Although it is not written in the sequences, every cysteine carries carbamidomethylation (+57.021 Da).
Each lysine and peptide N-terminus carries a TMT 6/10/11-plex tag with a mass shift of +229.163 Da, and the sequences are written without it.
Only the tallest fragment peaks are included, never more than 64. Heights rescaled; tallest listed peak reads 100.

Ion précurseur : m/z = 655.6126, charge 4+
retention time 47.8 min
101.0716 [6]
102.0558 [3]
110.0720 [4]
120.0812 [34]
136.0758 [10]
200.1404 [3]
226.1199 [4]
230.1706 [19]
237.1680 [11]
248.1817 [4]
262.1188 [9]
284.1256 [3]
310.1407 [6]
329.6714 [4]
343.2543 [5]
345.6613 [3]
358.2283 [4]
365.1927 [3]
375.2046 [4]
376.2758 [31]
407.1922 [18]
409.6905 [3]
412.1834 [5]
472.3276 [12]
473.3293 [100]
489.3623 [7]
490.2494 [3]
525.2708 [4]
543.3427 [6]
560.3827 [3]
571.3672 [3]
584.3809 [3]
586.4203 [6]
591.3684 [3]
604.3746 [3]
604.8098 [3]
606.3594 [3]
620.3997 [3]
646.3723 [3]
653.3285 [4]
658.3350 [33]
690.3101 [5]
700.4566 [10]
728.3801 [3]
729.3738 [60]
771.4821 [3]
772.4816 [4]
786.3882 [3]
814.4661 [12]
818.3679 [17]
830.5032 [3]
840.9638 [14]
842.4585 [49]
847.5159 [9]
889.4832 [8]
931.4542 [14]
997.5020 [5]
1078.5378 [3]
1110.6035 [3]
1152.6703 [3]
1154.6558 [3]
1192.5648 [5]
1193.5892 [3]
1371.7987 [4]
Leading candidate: QGQDAIPPPDPGEQIFNLPK
How sure: 0.99
Other candidates: none found
Calculated monoisotopic mass: 2618.4110 Da | Precursor error: +3.9 ppm | Intensity explained: 70% | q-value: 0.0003 | Measured neutral mass: 2618.421 Da
Interpreted peaks:
101.0716 → immonium Q
102.0558 → immonium E
120.0812 → immonium F
230.1706 → intact tag
237.1680 → y2++
262.1188 → internal FN
284.1256 → internal PGE
310.1407 → internal PPD
358.2283 → b1
375.2046 → internal IFN
376.2758 → y1
407.1922 → internal PPPD
412.1834 → internal PGEQ
473.3293 → y2
525.2708 → internal PGEQI
658.3350 → b4
700.4566 → y4
729.3738 → b5
814.4661 → a6
830.5032 → y5-NH3
840.9638 → y13++
842.4585 → b6
889.4832 → y14++

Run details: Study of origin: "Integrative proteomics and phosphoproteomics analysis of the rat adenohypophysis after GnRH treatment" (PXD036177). The specimen is from Rattus norvegicus. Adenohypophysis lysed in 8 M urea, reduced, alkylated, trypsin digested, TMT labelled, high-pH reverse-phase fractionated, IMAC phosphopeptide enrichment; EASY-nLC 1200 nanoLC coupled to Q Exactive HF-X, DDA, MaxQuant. Experimental condition: material: adenohypophysis; multiplexed conditions: negative control and GnRH (gonadorelin) treated. Digestion of the proteins employed trypsin. For these spectra the fragmentation method was HCD.